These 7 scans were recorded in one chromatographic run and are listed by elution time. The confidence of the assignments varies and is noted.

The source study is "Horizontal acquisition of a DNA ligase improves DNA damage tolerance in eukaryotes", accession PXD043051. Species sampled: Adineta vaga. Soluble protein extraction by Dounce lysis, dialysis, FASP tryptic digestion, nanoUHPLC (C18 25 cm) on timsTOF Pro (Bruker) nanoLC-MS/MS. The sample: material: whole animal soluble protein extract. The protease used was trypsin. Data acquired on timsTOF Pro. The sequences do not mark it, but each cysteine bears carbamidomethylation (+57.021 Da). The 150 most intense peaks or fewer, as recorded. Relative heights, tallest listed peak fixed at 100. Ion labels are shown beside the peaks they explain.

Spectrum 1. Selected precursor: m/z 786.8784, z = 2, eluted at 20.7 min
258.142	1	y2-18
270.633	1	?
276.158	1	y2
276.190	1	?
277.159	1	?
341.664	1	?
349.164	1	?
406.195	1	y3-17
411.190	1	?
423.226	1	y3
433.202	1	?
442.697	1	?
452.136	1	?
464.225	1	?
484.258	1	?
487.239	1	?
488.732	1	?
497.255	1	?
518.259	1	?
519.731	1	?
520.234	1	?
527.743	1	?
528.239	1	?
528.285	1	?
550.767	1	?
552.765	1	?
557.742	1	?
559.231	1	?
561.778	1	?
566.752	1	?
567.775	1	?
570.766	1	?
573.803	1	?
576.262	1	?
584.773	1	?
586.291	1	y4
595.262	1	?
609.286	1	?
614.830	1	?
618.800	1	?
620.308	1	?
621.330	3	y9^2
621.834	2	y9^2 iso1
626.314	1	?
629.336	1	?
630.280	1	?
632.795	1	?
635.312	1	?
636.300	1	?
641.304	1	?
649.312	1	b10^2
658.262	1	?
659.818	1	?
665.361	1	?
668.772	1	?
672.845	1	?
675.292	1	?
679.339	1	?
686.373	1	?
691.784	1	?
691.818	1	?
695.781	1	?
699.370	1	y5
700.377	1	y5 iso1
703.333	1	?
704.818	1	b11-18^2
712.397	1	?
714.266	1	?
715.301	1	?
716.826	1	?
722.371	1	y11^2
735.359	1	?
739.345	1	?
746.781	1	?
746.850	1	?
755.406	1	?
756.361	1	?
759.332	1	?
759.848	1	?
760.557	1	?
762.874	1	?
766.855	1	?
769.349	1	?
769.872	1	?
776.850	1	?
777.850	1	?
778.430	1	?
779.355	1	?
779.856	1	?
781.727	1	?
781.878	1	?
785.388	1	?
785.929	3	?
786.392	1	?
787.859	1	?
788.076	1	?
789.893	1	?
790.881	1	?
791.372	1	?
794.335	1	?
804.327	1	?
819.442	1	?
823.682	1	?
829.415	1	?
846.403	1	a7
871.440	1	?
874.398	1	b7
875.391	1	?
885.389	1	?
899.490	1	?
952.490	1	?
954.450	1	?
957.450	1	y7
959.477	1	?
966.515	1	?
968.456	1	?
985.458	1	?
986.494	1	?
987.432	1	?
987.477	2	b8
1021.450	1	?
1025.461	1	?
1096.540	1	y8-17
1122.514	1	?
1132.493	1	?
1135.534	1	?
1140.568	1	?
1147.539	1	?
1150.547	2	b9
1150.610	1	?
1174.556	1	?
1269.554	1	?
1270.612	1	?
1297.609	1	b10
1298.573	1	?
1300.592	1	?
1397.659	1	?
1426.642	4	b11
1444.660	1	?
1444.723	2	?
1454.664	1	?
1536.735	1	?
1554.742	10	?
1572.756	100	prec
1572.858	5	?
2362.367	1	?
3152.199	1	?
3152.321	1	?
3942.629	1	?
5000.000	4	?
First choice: ESDKREEIYFEK
Match confidence: highly likely
Other candidates: -
Modified residues: none; Theoretical neutral mass: 1571.7468 Da; Measured neutral mass: 1571.742 Da

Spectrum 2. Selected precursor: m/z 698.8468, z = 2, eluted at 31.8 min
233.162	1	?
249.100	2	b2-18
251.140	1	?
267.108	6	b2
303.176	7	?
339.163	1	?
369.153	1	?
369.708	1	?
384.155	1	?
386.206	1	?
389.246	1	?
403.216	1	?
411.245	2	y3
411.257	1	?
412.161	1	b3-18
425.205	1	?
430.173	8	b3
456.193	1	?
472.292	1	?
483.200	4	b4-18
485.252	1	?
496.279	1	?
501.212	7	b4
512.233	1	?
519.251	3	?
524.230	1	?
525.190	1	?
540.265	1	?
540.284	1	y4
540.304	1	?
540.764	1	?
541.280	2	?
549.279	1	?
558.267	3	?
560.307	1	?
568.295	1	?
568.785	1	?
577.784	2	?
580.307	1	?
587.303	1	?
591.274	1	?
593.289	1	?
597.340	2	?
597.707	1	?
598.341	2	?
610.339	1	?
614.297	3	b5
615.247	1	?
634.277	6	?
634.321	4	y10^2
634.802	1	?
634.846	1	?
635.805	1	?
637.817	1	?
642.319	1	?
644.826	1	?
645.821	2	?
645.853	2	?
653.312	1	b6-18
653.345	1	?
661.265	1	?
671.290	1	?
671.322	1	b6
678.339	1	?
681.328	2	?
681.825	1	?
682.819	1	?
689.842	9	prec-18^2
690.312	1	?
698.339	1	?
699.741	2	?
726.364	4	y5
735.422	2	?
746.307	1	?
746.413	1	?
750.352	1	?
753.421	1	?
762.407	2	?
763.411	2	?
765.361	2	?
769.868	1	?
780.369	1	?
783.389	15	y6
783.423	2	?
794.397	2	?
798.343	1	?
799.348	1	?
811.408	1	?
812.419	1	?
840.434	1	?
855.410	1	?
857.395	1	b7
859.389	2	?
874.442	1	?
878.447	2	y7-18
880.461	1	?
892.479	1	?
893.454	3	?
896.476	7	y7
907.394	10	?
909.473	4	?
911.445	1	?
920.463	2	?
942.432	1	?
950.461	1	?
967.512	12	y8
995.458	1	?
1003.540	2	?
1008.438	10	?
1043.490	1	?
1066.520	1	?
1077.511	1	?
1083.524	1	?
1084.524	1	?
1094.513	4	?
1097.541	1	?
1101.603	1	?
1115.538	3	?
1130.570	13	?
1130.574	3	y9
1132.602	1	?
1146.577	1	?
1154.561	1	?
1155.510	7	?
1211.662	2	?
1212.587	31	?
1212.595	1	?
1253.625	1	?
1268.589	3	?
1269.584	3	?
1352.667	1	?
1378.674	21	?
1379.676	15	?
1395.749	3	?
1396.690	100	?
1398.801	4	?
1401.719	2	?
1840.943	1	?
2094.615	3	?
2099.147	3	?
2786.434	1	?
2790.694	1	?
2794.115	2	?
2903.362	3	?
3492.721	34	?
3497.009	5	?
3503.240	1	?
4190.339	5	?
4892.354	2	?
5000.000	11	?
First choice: EHYALGWEVHR
Match confidence: almost certain
Other candidates: -
Modified residues: none; Theoretical neutral mass: 1395.6684 Da; Measured neutral mass: 1395.679 Da

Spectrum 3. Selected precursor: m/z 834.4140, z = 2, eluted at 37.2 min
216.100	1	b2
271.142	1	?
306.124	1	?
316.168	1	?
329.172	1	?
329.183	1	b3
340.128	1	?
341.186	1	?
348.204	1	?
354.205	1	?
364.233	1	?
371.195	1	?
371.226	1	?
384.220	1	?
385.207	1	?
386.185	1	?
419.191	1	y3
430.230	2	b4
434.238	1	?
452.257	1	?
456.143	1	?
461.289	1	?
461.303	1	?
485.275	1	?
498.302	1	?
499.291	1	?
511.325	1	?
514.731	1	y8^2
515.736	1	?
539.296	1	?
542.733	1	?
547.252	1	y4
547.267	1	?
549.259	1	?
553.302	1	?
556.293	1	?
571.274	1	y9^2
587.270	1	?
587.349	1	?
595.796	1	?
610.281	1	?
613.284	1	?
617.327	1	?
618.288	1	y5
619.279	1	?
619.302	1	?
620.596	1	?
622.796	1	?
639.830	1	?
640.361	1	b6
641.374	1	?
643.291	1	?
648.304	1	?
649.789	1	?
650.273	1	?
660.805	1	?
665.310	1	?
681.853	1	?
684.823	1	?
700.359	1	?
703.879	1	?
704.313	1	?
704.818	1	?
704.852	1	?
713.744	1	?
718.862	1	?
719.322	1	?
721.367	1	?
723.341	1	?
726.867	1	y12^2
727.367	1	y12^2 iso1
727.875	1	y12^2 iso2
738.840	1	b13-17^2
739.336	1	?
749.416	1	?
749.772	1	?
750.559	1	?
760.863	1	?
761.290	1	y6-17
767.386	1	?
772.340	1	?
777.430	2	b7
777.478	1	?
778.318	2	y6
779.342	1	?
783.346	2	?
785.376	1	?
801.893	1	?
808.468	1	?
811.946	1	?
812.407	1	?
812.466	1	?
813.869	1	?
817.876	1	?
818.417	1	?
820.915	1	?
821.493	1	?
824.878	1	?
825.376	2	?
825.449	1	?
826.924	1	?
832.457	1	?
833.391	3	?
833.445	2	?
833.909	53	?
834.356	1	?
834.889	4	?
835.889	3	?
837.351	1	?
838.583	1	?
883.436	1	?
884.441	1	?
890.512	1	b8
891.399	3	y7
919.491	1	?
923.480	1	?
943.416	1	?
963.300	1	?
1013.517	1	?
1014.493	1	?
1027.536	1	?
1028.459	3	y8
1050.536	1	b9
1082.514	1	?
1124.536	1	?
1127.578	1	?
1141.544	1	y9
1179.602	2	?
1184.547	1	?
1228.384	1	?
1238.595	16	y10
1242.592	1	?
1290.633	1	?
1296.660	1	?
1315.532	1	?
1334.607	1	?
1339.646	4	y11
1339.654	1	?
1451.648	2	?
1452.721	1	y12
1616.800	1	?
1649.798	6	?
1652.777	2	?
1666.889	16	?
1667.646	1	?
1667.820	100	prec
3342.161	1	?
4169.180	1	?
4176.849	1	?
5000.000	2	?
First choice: SQLTPLHLCAQEDR
Match confidence: highly likely
Other candidates: -
Modified residues: only the fixed ones; Theoretical neutral mass: 1666.8097 Da; Measured neutral mass: 1666.813 Da

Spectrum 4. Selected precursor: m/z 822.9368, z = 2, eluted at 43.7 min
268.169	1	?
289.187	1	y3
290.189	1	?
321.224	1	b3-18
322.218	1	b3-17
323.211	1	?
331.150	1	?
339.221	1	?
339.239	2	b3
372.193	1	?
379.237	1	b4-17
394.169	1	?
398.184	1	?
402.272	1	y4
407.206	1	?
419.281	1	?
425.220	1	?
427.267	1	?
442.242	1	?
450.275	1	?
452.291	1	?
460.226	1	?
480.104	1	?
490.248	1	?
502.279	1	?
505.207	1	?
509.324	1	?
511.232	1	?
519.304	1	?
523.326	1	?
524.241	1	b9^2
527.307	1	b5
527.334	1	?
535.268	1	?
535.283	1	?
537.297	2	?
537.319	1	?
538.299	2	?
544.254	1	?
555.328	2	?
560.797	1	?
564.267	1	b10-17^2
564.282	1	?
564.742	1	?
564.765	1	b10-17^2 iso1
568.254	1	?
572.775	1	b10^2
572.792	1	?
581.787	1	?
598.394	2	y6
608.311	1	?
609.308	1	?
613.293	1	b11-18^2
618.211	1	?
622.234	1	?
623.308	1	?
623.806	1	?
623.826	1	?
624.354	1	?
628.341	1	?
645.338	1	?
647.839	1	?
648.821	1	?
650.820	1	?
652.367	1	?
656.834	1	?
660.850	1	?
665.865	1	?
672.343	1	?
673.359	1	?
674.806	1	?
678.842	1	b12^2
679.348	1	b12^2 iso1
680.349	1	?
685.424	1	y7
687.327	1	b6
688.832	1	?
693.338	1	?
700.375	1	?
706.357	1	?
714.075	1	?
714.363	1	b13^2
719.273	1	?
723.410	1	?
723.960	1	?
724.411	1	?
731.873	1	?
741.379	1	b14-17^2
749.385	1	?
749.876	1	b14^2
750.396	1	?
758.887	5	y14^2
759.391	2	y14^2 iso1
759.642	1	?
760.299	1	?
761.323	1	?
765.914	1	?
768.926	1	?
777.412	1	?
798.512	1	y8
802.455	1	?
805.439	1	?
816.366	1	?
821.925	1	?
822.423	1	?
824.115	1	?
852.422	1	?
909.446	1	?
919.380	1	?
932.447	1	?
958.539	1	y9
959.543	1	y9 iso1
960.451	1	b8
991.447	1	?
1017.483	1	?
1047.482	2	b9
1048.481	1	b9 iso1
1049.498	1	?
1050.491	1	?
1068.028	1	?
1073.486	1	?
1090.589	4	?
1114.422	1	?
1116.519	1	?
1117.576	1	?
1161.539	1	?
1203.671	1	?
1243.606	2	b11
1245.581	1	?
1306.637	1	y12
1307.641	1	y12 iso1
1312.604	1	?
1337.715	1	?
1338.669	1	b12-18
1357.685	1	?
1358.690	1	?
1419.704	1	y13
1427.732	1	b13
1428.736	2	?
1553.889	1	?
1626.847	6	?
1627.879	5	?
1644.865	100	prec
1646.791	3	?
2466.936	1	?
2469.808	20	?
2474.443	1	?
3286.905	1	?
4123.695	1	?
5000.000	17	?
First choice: KPIGMCCISPVIAAK
Match confidence: highly likely
Other candidates: -
Modified residues: only the fixed ones; Theoretical neutral mass: 1643.8561 Da; Measured neutral mass: 1643.859 Da

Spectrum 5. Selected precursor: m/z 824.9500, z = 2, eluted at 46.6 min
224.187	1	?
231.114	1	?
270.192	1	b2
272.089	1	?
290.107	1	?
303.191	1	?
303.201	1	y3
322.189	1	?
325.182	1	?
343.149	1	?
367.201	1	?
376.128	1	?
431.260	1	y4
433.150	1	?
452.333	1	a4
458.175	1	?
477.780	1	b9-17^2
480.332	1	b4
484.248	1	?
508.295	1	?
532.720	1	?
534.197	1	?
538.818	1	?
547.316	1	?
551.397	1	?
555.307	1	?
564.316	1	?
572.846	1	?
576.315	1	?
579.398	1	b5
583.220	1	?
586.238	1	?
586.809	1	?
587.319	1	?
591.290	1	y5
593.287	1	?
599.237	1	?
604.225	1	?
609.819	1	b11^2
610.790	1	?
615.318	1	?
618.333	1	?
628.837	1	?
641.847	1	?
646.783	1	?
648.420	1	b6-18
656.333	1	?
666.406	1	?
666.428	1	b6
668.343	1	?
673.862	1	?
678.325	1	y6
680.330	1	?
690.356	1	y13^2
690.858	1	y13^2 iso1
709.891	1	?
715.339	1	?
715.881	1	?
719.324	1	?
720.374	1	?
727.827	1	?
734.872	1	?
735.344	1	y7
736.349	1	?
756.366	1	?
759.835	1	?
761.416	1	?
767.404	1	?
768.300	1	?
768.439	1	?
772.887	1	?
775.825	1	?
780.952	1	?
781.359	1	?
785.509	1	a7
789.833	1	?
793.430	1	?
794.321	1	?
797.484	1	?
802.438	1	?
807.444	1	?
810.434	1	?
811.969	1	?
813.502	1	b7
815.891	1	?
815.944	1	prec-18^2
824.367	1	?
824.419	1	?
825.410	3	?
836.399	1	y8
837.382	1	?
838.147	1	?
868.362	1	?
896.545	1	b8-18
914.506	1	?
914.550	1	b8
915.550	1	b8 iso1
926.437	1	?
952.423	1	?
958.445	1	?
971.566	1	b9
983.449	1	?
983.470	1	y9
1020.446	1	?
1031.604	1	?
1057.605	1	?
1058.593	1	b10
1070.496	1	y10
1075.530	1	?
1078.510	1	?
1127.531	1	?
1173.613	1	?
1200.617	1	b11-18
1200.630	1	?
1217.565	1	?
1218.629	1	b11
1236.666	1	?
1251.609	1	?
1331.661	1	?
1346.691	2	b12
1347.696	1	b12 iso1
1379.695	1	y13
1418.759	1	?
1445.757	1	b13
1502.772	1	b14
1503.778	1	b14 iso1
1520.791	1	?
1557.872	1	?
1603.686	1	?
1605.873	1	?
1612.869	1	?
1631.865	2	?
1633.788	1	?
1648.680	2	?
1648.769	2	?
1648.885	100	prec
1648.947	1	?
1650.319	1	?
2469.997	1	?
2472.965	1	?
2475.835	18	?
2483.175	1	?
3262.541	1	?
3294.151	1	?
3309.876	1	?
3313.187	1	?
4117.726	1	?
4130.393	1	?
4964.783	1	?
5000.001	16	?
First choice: RIPLVSFTGSCQVGK
Match confidence: about even
Other candidates: -
Measured neutral mass: 1647.885 Da

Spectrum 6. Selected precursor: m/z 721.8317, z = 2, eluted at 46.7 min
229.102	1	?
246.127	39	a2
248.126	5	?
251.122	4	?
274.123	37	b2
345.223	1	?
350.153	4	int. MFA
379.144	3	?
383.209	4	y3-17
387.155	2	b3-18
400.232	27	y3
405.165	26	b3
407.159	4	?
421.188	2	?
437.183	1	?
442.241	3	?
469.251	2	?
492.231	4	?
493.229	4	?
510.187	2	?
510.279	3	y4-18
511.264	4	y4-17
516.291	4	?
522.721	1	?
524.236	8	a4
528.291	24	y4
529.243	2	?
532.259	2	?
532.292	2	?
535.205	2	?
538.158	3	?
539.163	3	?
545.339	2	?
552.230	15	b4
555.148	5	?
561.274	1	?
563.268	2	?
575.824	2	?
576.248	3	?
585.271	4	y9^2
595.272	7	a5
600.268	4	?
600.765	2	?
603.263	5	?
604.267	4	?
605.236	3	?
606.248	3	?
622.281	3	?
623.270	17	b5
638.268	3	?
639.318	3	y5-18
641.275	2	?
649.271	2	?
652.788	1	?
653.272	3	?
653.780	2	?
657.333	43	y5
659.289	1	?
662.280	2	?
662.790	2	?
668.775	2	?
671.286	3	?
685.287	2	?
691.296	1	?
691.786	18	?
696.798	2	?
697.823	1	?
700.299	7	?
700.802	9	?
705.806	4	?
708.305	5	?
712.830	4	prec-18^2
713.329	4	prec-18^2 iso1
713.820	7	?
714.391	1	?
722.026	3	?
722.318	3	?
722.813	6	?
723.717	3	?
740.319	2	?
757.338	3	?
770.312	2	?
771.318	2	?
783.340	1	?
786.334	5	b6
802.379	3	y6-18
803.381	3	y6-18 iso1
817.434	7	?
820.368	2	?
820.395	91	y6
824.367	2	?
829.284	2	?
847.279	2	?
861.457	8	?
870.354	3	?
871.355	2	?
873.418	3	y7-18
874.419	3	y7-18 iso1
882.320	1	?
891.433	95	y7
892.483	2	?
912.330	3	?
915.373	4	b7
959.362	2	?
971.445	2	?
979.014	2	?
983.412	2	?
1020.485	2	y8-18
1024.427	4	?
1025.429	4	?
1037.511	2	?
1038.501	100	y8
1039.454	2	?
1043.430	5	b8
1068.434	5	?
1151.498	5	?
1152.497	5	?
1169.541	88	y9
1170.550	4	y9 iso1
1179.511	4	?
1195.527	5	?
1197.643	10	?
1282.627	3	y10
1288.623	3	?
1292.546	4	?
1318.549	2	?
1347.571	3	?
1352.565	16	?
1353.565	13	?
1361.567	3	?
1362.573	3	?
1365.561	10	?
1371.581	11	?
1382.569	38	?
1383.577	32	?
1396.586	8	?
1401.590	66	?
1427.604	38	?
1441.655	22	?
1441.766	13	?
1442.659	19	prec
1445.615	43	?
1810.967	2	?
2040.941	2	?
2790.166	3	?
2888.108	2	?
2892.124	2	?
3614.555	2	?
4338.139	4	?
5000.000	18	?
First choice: CIMFAYEQPQR
Match confidence: almost certain
Other candidates: -
Modified residues: only the fixed ones; Theoretical neutral mass: 1441.6482 Da; Measured neutral mass: 1441.649 Da

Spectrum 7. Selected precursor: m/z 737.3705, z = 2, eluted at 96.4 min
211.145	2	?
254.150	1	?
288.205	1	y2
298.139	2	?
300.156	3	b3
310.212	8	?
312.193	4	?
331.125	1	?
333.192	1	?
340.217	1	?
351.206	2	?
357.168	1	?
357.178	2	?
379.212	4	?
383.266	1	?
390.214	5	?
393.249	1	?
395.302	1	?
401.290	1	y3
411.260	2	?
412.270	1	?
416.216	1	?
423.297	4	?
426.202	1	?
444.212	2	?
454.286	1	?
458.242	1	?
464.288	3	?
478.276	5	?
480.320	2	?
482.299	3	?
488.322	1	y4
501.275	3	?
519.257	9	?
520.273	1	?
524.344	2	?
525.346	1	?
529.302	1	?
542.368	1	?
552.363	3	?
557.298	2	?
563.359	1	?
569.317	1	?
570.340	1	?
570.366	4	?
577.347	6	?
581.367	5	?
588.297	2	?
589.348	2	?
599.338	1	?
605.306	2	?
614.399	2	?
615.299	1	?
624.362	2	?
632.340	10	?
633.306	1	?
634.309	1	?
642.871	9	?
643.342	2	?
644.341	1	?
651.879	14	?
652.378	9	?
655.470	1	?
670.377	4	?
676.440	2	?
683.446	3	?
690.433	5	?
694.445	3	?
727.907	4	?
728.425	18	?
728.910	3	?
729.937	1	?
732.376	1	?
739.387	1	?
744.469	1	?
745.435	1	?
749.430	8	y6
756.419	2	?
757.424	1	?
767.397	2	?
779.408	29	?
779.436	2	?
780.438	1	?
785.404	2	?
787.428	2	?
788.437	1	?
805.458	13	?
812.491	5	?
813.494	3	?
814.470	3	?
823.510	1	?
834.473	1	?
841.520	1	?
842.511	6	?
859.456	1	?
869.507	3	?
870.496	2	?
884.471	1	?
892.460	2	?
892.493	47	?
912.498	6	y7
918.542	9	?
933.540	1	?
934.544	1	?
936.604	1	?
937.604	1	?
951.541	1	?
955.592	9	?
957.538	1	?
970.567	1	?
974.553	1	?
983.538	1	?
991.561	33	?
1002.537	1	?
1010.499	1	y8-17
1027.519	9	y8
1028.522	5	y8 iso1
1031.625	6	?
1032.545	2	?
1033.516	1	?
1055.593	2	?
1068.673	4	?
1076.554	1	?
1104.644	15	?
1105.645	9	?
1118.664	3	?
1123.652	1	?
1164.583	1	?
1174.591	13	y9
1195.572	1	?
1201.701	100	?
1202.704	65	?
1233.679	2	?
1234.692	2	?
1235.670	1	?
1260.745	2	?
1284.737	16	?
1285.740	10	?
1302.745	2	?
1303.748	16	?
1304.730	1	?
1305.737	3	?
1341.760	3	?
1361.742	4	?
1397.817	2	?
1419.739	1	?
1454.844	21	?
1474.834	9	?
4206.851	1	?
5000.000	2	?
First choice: DAIFDYFNSLIR
Match confidence: highly likely
Other candidates: -
Modified residues: none; Theoretical neutral mass: 1472.7300 Da; Measured neutral mass: 1472.726 Da
Apparently also in the isolation window: TGTFILLDIVLNR (2+, m/z 737.94): 614.399 -> y5, 842.511 -> y7, 955.592 -> y8, 974.553 -> b9, 1068.673 -> y9